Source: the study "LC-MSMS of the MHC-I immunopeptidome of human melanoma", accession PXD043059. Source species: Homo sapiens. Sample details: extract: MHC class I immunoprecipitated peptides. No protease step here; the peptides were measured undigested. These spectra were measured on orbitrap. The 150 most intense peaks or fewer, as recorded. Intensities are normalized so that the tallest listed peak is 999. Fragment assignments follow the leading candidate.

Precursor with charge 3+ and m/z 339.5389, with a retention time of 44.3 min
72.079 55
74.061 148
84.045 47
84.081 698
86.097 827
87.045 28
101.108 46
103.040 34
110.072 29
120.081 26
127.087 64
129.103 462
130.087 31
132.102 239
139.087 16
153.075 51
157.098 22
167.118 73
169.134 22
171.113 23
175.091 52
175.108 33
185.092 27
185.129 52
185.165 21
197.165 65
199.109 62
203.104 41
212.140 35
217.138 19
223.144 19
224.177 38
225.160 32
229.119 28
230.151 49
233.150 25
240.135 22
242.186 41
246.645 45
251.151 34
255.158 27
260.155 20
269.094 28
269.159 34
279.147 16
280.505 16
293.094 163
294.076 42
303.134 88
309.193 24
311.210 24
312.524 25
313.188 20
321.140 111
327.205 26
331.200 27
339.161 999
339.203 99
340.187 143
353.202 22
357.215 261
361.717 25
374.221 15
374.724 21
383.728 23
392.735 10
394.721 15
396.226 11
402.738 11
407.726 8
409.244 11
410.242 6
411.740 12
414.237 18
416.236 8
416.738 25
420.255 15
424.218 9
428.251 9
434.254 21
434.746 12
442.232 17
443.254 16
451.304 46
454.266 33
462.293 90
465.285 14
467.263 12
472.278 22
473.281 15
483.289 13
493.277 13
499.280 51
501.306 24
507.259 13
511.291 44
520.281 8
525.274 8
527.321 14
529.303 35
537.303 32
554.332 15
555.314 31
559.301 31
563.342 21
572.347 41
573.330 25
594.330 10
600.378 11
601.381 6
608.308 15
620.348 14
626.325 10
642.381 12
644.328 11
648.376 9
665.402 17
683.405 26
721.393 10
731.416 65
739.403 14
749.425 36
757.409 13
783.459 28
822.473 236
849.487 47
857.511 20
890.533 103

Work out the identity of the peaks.
132.102 y(1), 233.150 y(2), 462.293 y(4), 563.342 y(5), 242.186 b(2), 357.215 b(3), 454.266 b(4), 555.314 b(5), 683.405 b(6), 392.735 b(7)^2, 443.254 b(8)^2, 642.381 y(6)-H2O, 757.409 y(7)-H2O, 224.177 b(2)-H2O, 225.160 b(2)-NH3, 537.303 b(5)-H2O, 269.159 b(5)-H2O^2, 665.402 b(6)-H2O, 383.728 b(7)-H2O^2, 434.254 b(8)-H2O^2, 434.746 b(8)-NH3^2, 101.108 a(1), 527.321 a(5), 309.193 int(PTK-H2O), 313.188 int(TKT-H2O), 327.205 int(PTK), 331.200 int(TKT), 428.251 int(PTKT), 442.232 int(DPTK), 74.061 imm T, 84.081 imm K-NH3, 86.097 imm L/I

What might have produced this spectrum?
KLDPTKTTL, probability 99%

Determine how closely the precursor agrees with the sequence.
Theory gives m/z 339.5377; the error is then +3.4 ppm.